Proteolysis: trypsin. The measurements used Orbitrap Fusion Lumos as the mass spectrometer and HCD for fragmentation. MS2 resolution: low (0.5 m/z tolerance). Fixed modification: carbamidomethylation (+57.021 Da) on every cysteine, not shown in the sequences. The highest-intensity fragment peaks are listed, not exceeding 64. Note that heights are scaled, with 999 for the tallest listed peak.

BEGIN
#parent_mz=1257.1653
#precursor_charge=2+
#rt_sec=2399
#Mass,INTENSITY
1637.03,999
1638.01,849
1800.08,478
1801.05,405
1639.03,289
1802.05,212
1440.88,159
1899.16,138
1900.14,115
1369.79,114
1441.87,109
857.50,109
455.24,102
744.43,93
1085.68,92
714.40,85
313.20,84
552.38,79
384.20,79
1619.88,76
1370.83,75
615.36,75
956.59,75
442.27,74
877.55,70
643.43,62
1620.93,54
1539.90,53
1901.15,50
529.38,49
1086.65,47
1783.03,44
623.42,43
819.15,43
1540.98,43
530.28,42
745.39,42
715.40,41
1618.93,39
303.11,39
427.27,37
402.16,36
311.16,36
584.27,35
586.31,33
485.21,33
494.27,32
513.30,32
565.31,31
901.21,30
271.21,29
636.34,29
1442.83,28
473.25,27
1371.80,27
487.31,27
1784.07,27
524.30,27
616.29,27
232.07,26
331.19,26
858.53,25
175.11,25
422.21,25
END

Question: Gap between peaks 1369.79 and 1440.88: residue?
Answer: Gap of 71.09 observed, consistent with residue mass 71.04 for alanine (A).

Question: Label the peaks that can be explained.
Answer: 175.11 = y1; 313.20 = b3; 384.20 = b4; 427.27 = a5; 442.27 = y4; 455.24 = b5; 529.38 = y5; 615.36 = b6; 616.29 = b6 iso1; 643.43 = y6; 714.40 = b7; 715.40 = b7 iso1; 744.43 = y7; 745.39 = y7 iso1; 819.15 = y16++; 857.50 = y8; 858.53 = y8 iso1; 877.55 = b8; 1085.68 = y10; 1086.65 = y10 iso1; 1369.79 = y13; 1370.83 = y13 iso1; 1440.88 = y14; 1441.87 = y14 iso1; 1618.93 = y16-H2O; 1619.88 = y16-NH3; 1620.93 = y16-NH3 iso1; 1637.03 = y16; 1638.01 = y16 iso1; 1783.03 = y17-NH3; 1784.07 = y17-NH3 iso1; 1800.08 = y17; 1801.05 = y17 iso1; 1899.16 = y18; 1900.14 = y18 iso1

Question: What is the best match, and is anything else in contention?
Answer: ALQAACVYPVANGIEVLTNSPAVR - high

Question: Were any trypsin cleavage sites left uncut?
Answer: Count: 0.

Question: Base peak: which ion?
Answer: m/z 1637.03 represents y16, namely the last 16 residues (PVANGIEVLTNSPAVR), charge 1+.

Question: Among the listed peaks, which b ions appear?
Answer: b3, b4, b5, b6, b7 and b8.